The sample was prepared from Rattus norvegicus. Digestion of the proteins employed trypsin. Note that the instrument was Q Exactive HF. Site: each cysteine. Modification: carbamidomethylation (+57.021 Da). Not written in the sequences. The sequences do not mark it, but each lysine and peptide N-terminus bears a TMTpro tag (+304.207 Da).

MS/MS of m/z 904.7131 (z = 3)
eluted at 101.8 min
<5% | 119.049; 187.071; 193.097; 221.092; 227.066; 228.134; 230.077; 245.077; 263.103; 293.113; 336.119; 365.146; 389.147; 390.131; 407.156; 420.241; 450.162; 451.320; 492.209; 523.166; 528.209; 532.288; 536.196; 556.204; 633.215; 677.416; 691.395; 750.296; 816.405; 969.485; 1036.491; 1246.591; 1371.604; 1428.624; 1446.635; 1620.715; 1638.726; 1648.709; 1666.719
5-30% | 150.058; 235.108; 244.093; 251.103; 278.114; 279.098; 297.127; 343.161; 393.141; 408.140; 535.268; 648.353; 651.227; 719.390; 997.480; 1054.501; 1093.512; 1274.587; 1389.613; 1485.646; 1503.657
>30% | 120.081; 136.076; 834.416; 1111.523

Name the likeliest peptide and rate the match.
DDLADYGGYDGGYVQDYEDFM 99%

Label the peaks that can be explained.
imm(F) = 120.081; imm(Y) = 136.076; y1 = 150.058; AD internal = 187.071; YG-CO internal = 193.097; YG internal = 221.092; ED-H2O internal = 227.066; VQ internal = 228.134; DGG internal = 230.077; DF-CO internal = 235.108; QD internal = 244.093; ED internal = 245.077; DY-CO internal = 251.103; DF internal = 263.103; YGG internal = 278.114; DY internal = 279.098; YE internal = 293.113; y2 = 297.127; DYG internal = 336.119; VQD internal = 343.161; DYE-H2O internal = 390.131; DYGG internal = 393.141; QDY internal = 407.156; DYE internal = 408.140; b1 = 420.241; DYED internal = 523.166; b2 = 535.268; QDYE internal = 536.196; b3 = 648.353; a4 = 691.395; b4 = 719.390; b5-H2O = 816.405; b5 = 834.416; a6 = 969.485; b6 = 997.480; b7-H2O = 1036.491; b7 = 1054.501; b8-H2O = 1093.512; b8 = 1111.523; a9 = 1246.591; b9 = 1274.587; b10-H2O = 1371.604; b10 = 1389.613; b11-H2O = 1428.624; b11 = 1446.635; b12-H2O = 1485.646; b12 = 1503.657; a13 = 1638.726; b13-H2O = 1648.709; b13 = 1666.719